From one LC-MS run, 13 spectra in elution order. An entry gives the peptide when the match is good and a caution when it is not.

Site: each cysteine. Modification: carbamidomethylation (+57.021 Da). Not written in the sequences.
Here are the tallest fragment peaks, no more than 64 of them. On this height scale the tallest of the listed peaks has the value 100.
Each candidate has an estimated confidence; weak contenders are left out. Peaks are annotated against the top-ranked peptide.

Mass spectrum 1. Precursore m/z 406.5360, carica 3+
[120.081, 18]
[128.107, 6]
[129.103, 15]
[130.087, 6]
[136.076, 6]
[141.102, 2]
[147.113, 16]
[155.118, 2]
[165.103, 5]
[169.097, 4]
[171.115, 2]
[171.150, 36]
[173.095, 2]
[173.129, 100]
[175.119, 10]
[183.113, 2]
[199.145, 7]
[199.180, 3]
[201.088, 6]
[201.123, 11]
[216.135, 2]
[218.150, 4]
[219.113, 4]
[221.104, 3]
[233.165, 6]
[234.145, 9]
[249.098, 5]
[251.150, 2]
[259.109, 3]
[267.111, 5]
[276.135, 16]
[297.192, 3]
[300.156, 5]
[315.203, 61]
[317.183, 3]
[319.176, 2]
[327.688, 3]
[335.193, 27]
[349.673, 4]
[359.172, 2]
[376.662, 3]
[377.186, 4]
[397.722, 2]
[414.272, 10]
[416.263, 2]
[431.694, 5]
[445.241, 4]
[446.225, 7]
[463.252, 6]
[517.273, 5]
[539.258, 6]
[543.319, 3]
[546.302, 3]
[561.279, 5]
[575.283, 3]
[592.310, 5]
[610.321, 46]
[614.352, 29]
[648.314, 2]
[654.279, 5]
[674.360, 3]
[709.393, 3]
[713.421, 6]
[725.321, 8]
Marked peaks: 175.119 = y(1), 539.258 = y(4), 654.279 = y(5), 725.321 = y(6), 431.694 = y(7)++, 546.302 = b(5)-H2O, 199.180 = a(2), 136.076 = imm. Y
Call: LIEHAN[Deamidated]NYSR
Conf.: 65%
Could also be: something unlisted 35%
Precursor neutral mass: 1216.586 Da

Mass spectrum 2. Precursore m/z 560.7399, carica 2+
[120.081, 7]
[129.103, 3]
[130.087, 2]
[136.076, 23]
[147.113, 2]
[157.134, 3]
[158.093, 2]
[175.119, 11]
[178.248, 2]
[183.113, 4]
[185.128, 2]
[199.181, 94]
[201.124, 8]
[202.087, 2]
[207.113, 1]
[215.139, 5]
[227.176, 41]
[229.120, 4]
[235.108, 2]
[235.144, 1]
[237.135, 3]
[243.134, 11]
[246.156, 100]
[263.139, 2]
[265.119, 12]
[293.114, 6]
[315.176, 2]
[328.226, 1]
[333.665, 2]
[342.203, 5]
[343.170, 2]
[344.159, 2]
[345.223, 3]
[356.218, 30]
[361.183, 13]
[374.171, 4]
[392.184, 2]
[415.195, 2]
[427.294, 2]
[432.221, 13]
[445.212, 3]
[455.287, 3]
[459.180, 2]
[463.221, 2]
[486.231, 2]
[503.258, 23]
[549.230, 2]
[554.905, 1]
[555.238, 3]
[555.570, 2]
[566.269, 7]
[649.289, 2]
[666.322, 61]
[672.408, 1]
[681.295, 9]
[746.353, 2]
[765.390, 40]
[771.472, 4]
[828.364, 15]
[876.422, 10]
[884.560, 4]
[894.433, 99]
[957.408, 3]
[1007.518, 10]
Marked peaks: 175.119 = y(1), 566.269 = y(4), 681.295 = y(5), 828.364 = y(6), 957.408 = y(7), 293.114 = b(2), 158.093 = y(1)-NH3, 265.119 = a(2), 120.081 = imm. F, 136.076 = imm. Y
Call: YEFN[Deamidated]NNYR
Conf.: 80%
Could also be: something unlisted 20%
Precursor neutral mass: 1119.465 Da

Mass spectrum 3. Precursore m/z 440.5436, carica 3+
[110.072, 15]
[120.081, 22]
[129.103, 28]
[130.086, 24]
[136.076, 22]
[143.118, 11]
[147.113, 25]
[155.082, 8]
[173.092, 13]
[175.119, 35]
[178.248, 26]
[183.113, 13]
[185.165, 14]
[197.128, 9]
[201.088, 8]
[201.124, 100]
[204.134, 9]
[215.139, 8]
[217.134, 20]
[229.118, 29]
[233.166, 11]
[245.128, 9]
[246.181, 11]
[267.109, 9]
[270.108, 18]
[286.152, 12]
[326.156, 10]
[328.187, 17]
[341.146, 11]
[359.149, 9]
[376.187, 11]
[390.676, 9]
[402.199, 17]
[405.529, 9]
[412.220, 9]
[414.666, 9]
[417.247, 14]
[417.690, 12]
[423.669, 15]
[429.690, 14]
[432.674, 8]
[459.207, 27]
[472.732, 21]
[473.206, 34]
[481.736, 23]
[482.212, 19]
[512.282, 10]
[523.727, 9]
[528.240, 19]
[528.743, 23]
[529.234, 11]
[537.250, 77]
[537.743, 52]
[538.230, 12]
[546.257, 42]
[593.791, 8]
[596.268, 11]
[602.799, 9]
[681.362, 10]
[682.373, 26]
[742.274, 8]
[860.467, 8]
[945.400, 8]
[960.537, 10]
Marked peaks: 147.113 = y(1), 246.181 = y(2), 512.282 = y(4), 481.736 = y(8)++, 546.257 = y(9)++, 602.799 = y(10)++, 402.199 = y(10)+++, 229.118 = b(2), 945.400 = b(8), 473.206 = b(8)++, 129.103 = y(1)-H2O, 130.086 = y(1)-NH3, 472.732 = y(8)-H2O++, 537.250 = y(9)-H2O++, 537.743 = y(9)-NH3++, 593.791 = y(10)-H2O++, 201.124 = a(2), 173.092 = internal EA-CO, 201.088 = internal EA, 267.109 = internal HE, 110.072 = imm. H
Call: DLEAIVEHEVK plus a calcium ion in place of two protons (+37.947 Da), site not determined
Conf.: 90%
Precursor neutral mass: 1318.609 Da

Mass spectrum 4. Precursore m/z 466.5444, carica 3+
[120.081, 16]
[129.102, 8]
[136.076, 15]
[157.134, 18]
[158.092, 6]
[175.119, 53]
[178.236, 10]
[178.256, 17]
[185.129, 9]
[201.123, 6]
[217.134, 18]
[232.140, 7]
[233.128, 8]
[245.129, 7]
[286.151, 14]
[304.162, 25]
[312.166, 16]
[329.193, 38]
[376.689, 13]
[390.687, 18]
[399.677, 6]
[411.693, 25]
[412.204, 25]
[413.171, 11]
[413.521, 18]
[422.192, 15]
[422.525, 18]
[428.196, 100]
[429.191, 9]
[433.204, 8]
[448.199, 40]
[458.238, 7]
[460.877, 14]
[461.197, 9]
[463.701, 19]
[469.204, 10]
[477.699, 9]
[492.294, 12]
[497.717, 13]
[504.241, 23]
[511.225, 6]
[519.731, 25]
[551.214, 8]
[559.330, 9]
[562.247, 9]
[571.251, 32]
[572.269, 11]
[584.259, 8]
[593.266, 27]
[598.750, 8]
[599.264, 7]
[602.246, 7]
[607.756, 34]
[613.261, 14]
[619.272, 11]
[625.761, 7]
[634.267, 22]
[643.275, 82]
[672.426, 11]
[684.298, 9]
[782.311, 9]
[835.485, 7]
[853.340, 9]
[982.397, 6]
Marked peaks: 175.119 = y(1), 232.140 = y(2), 329.193 = y(3), 458.238 = y(4), 572.269 = y(5), 469.204 = y(8)++, 519.731 = y(9)++, 593.266 = y(10)++, 428.196 = y(11)+++, 461.197 = b(4), 158.092 = y(1)-NH3, 312.166 = y(3)-NH3, 511.225 = y(9)-NH3++, 584.259 = y(10)-H2O++, 433.204 = a(4), 120.081 = imm. F
Call: DPFTDVINEPGR and a potassium ion in place of a proton (+37.956 Da), position not fixed by the fragments
Conf.: 90%
Taxon: Moorella thermoacetica
Precursor neutral mass: 1396.611 Da

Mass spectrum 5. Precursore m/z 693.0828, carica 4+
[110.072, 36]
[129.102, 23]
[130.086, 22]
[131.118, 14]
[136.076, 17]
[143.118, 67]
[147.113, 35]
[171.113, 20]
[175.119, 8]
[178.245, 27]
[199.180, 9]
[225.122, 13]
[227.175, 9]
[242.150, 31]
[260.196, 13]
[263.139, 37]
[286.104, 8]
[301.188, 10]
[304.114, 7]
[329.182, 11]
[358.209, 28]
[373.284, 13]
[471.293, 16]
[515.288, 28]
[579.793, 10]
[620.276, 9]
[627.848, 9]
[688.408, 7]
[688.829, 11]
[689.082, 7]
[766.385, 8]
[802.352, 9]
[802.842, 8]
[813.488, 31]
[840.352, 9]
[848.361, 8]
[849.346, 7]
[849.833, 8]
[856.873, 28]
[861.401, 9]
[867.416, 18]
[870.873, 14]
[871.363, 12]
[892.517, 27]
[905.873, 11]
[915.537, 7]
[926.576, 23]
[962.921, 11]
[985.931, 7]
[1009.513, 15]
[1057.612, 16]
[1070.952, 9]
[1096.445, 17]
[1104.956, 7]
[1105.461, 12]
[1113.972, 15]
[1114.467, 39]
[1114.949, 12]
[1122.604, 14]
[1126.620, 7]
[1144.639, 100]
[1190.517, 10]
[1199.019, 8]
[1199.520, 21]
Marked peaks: 147.113 = y(1), 260.196 = y(2), 373.284 = y(3), 892.517 = y(8), 515.288 = y(9)++, 985.931 = y(18)++, 171.113 = b(2), 870.873 = b(17)++, 1199.019 = b(23)++, 129.102 = y(1)-H2O, 130.086 = y(1)-NH3, 143.118 = a(2), 688.829 = precursor-NH3++++, 286.104 = internal SSE-H2O, 304.114 = internal SSE, 110.072 = imm. H, 136.076 = imm. Y, 689.082 = precursor-NH3++++ isotope, 1199.520 = b(23)++ isotope
Call: AVSSELLVATDDGSYGHHGFVTDLLK with a calcium ion in place of two protons (+37.947 Da) (unlocalised)
Conf.: 40%
Could also be: something unlisted 60%
Precursor neutral mass: 2768.302 Da

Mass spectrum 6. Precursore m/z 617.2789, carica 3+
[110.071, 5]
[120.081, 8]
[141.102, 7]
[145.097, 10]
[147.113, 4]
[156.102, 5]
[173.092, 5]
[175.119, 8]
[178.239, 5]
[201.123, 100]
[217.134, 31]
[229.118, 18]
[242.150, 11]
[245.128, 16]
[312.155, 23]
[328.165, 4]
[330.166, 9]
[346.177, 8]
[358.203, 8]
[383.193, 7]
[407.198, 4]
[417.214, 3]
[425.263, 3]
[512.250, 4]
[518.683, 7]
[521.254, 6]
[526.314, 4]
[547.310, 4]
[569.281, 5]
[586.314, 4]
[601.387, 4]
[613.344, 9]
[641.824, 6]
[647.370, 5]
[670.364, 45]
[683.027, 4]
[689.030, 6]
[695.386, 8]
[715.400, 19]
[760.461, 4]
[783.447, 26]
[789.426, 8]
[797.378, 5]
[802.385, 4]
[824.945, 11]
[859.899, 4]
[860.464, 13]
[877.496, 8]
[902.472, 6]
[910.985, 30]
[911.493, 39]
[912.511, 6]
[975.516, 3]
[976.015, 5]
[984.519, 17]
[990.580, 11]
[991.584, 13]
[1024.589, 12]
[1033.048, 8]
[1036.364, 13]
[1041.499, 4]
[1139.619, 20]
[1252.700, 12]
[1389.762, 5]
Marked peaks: 147.113 = y(1), 547.310 = y(5), 715.400 = y(7), 358.203 = y(7)++, 802.385 = y(14)++, 859.899 = y(15)++, 1036.364 = b(8), 330.166 = y(3)-NH3, 120.081 = imm. F
Call: MDFAQYEEVPASIAEK plus a sodium ion in place of a proton (+21.982 Da), site not determined
Conf.: 40%
Could also be: something unlisted 60%
Precursor neutral mass: 1848.815 Da

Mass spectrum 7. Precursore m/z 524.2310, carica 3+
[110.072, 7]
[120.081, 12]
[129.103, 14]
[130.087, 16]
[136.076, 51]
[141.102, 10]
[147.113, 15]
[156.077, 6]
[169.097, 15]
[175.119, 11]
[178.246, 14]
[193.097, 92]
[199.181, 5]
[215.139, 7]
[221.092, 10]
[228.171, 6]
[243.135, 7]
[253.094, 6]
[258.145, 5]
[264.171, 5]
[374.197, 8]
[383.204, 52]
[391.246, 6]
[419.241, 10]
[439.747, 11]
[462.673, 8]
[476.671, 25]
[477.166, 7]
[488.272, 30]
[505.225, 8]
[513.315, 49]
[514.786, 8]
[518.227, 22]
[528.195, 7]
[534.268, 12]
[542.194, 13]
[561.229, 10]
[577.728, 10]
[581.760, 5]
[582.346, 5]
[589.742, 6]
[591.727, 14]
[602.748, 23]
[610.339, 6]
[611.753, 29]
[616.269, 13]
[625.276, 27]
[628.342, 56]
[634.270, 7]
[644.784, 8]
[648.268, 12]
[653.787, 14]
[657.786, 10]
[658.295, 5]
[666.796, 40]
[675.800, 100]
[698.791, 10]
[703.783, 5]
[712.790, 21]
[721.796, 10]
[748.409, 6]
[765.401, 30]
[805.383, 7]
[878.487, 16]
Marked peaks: 147.113 = y(1), 581.760 = y(10)++, 625.276 = y(11)++, 675.800 = y(12)++, 505.225 = y(13)+++, 221.092 = b(2), 129.103 = y(1)-H2O, 130.087 = y(1)-NH3, 258.145 = y(2)-H2O, 616.269 = y(11)-H2O++, 666.796 = y(12)-H2O++, 193.097 = a(2), 518.227 = precursor-H2O+++, 120.081 = imm. F, 136.076 = imm. Y
Call: GYTSASFAEMVLEK plus a calcium ion in place of two protons (+37.947 Da), site not determined
Conf.: 40%
Could also be: something unlisted 60%
Precursor neutral mass: 1569.671 Da

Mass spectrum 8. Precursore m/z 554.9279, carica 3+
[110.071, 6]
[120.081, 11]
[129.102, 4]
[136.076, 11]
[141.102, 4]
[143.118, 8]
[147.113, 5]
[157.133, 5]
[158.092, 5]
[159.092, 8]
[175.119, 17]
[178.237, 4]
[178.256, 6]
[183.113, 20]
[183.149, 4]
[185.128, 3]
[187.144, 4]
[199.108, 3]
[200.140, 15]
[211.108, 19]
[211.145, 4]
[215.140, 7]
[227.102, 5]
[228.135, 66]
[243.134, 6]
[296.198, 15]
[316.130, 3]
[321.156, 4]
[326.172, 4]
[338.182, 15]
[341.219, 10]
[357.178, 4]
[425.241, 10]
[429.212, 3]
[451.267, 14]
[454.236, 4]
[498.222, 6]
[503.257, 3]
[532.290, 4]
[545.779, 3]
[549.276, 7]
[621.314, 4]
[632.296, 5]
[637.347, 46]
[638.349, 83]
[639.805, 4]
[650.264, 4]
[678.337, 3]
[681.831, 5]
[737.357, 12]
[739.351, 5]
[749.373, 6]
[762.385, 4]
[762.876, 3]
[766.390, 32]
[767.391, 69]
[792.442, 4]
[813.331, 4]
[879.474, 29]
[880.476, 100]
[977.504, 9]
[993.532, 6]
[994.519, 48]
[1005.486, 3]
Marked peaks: 175.119 = y(1), 503.257 = y(4), 737.357 = y(6), 632.296 = y(10)++, 681.831 = y(11)++, 739.351 = y(12)++, 650.264 = b(6), 813.331 = b(7), 158.092 = a(2), 120.081 = imm. F, 136.076 = imm. Y
Call: NADVDLYISFDNVR with a sodium ion in place of a proton (+21.982 Da); the site is not settled
Conf.: 40%
Could also be: something unlisted 60%
Precursor neutral mass: 1661.762 Da

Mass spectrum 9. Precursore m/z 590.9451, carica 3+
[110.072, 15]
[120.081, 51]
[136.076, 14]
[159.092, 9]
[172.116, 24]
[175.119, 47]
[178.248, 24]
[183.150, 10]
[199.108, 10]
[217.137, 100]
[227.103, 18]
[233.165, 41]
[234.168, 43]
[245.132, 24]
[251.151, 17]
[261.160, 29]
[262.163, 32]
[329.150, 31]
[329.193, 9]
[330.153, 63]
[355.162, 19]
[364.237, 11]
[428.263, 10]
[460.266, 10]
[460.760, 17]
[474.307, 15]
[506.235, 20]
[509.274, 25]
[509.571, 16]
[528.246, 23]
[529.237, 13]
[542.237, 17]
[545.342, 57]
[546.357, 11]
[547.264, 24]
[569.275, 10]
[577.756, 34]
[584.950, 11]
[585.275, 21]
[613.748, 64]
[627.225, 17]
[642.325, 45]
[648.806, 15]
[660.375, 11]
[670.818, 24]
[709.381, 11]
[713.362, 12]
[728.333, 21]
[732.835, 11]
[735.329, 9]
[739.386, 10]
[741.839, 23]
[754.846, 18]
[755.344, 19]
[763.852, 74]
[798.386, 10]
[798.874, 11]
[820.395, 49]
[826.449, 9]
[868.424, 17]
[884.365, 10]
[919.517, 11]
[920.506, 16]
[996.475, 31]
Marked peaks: 175.119 = y(1), 474.307 = y(4), 545.342 = y(5), 528.246 = y(9)++, 670.818 = y(11)++, 728.333 = y(12)++, 763.852 = y(13)++, 509.571 = y(13)+++, 820.395 = y(14)++, 547.264 = y(14)+++, 245.132 = b(2), 754.846 = y(13)-H2O++, 755.344 = y(13)-NH3++, 217.137 = a(2), 585.275 = precursor-NH3+++, 136.076 = imm. Y, 159.092 = imm. W
Call: MLADWVPPYDATVVR, carrying a calcium ion in place of two protons (+37.947 Da) at an undetermined site
Conf.: 90%
Precursor neutral mass: 1769.813 Da

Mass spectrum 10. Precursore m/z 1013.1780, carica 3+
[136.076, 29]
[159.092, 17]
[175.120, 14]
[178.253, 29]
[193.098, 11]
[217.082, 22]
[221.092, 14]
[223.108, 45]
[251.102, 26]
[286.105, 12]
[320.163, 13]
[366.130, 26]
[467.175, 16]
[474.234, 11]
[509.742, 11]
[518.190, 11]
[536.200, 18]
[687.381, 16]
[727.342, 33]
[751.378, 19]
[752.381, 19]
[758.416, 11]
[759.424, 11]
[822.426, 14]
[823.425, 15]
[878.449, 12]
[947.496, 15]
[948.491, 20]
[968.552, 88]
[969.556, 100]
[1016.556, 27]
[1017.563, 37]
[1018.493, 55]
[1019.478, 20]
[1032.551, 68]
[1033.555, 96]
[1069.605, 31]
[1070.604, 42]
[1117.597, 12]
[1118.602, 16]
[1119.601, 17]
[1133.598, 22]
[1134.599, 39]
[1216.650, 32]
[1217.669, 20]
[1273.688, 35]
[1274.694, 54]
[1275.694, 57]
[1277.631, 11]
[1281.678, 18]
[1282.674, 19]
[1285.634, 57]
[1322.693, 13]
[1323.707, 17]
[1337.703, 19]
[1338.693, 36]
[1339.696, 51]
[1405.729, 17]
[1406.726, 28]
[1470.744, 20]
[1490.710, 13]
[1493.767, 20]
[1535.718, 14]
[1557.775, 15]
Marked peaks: 175.120 = y(1), 727.342 = y(5), 509.742 = y(8)++, 1285.634 = y(11), 1535.718 = y(13), 878.449 = b(8), 1216.650 = b(12), 136.076 = imm. Y, 159.092 = imm. W
Call: IAGWLAEHPAVAWVSYPGLPGHPYYER picked at isotope +1
Conf.: 90%
Intensity explained: 13%
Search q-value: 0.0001
Taxon: Moorella thermoacetica
Precursor neutral mass: 3036.512 Da (M+1 peak)

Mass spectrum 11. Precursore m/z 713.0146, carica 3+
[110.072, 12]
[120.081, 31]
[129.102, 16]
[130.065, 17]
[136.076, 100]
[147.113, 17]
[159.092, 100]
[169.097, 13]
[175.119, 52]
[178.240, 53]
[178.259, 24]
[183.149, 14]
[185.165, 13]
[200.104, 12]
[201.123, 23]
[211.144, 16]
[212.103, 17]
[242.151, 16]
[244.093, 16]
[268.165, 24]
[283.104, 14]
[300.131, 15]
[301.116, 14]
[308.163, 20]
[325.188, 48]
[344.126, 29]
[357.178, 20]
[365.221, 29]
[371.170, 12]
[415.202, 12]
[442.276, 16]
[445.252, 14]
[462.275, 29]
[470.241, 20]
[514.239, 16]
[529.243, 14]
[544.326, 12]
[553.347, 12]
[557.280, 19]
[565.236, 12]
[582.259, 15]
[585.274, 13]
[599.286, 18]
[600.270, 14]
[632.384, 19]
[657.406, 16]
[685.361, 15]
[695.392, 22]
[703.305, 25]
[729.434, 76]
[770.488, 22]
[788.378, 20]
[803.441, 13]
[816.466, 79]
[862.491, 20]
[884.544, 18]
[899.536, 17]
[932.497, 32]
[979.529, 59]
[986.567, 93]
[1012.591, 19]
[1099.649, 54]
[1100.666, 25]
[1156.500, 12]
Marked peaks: 147.113 = y(1), 462.275 = y(4), 632.384 = y(6), 729.434 = y(7), 365.221 = y(7)++, 816.466 = y(8), 979.529 = y(9), 300.131 = b(3), 371.170 = b(4), 1156.500 = b(11), 129.102 = y(1)-H2O, 445.252 = y(4)-NH3, 283.104 = b(3)-NH3, 582.259 = b(6)-NH3, 244.093 = internal GDA, 268.165 = internal PAV, 301.116 = internal QGD, 357.178 = internal DIQ, 470.241 = internal PAVMA, 136.076 = imm. Y, 159.092 = imm. W
Call: GNQADIQGDAWYSPAVMALK picked at isotope +2
Conf.: 90%
Intensity explained: 42%
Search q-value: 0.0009
Precursor neutral mass: 2136.022 Da (M+2 peak)

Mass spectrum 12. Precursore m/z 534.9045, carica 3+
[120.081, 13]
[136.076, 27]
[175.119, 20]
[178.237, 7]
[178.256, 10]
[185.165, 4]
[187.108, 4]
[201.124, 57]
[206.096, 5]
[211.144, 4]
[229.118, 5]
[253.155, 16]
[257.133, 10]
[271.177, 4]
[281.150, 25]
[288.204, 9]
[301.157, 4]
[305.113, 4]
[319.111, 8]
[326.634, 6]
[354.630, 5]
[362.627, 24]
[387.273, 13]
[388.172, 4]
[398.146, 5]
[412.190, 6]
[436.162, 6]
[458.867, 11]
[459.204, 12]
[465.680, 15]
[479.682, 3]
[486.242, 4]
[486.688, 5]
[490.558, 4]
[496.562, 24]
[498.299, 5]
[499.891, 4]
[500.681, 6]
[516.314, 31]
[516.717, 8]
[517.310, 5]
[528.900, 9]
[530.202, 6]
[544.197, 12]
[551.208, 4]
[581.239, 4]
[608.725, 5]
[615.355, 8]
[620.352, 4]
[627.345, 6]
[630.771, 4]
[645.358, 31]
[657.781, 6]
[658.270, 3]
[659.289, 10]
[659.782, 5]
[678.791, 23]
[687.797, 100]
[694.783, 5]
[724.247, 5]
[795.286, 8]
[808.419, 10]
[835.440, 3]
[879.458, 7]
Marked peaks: 175.119 = y(1), 288.204 = y(2), 387.273 = y(3), 516.314 = y(4), 645.358 = y(5), 808.419 = y(6), 879.458 = y(7), 516.717 = y(8)++, 581.239 = y(9)++, 630.771 = y(10)++, 659.289 = y(11)++, 687.797 = y(12)++, 458.867 = y(12)+++, 496.562 = y(13)+++, 229.118 = b(2), 724.247 = b(7), 795.286 = b(8), 271.177 = y(2)-NH3, 498.299 = y(4)-H2O, 627.345 = y(5)-H2O, 678.791 = y(12)-H2O++, 201.124 = a(2), 528.900 = precursor-H2O+++, 136.076 = imm. Y, 459.204 = y(12)+++ isotope
Call: DLGGVEDAYEEVLR with a calcium ion in place of two protons (+37.947 Da); the site is not settled
Conf.: 90%
Precursor neutral mass: 1601.692 Da

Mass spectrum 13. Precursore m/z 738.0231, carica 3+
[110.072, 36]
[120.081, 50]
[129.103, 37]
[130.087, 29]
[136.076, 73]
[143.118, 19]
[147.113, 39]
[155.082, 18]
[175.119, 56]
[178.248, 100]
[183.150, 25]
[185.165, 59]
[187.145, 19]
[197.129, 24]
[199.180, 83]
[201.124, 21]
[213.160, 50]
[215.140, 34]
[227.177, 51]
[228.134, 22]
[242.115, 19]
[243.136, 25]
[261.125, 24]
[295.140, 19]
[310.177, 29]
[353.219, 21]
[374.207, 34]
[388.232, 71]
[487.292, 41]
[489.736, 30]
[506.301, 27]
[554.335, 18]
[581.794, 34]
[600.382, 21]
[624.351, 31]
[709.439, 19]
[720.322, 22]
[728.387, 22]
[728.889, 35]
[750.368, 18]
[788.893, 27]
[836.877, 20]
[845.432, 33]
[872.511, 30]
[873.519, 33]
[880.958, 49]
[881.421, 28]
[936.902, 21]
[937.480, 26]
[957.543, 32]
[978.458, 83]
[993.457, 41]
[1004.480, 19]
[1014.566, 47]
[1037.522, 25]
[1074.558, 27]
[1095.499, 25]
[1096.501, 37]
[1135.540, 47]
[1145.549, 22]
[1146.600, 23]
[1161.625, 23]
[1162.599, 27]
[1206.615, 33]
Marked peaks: 147.113 = y(1), 310.177 = y(2), 506.301 = y(4), 750.368 = y(6), 881.421 = y(7), 978.458 = y(8), 489.736 = y(8)++, 836.877 = y(14)++, 936.902 = y(16)++, 993.457 = y(17)++, 227.177 = b(2), 1135.540 = b(10), 129.103 = y(1)-H2O, 130.087 = y(1)-NH3, 845.432 = b(7)-H2O, 199.180 = a(2), 136.076 = imm. Y
Call: LLLEAWDTGNVPMDEPVYK, carrying a sodium ion in place of a proton (+21.982 Da) at an undetermined site
Conf.: 90%
Precursor neutral mass: 2211.047 Da

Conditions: organism=Moorella thermoacetica ATCC 39073. Proteomics of the Moorella thermoacetica-CdS photosynthetic biohybrid system, aiming to clarify electron transport, CO2 fixation and energy production. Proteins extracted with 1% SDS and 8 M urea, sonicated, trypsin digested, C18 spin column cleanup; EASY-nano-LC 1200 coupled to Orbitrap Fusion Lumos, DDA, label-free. The peptides result from digestion with trypsin. MS instrument: Orbitrap Fusion Lumos | fragmentation: HCD.